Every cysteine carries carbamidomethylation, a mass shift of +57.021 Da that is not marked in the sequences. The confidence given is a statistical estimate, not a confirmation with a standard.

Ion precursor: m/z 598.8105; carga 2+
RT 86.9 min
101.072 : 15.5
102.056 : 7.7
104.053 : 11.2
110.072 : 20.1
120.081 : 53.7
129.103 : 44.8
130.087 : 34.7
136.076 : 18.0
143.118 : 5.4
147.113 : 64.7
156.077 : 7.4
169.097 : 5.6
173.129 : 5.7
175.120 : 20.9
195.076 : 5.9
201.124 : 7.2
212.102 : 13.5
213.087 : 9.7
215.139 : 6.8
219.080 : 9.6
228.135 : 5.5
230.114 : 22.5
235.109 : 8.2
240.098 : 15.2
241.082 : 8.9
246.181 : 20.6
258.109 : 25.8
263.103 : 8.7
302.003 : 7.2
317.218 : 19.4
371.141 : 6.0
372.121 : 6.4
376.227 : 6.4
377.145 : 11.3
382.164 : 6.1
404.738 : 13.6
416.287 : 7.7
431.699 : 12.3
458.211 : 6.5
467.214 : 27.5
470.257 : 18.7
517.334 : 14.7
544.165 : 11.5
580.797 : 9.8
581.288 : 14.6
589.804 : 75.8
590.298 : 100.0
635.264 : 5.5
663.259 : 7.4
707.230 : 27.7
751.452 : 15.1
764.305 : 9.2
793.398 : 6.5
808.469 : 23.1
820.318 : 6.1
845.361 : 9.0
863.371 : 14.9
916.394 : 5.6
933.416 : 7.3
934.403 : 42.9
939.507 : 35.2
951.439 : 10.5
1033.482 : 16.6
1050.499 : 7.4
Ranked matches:
1) QEMGPHTVAVK (0.99)
Precursor mass error: +3.8 ppm
Intensity explained: 73%
Backbone bonds with an ion: 8 of 10
Species: Homo sapiens
What each peak is: 590.30 = precursor-NH3++ | 589.80 = precursor-H2O++ | 147.11 = y1 | 129.10 = y1-H2O | 934.40 = b9-NH3 | 939.51 = y9 | 130.09 = y1-NH3 | 467.21 = b9-H2O++ | 258.11 = b2 | 808.47 = y8 | 230.11 = a2 | 246.18 = y2 | 110.07 = immonium H | 317.22 = y3 | 470.26 = y9++ | 1033.48 = b10-NH3 | 101.07 = a1 | 240.10 = b2-H2O | 751.45 = y7 | 863.37 = b8-NH3 | 517.33 = y5 | 404.74 = y8++ | 431.70 = b8-H2O++ | 104.05 = immonium M | 951.44 = b9 | 764.31 = b7-NH3 | 241.08 = b2-NH3 | 416.29 = y4 | 102.06 = immonium E | 1050.50 = b10 | 663.26 = b6-NH3 | 933.42 = b9-H2O | 201.12 = internal-TV | 372.12 = b3-NH3 | 376.23 = y7++ | 382.16 = b7-H2O++ | 371.14 = b3-H2O | 173.13 = internal-TV-CO

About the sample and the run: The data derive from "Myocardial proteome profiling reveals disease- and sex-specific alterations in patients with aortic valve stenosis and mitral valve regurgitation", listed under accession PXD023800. The material is from Homo sapiens. The sample: run type: pooled QC; method: Q Exactive HF-X, label-free data-dependent acquisition, unfractionated. The protease used was trypsin. Fragmentation was carried out by HCD.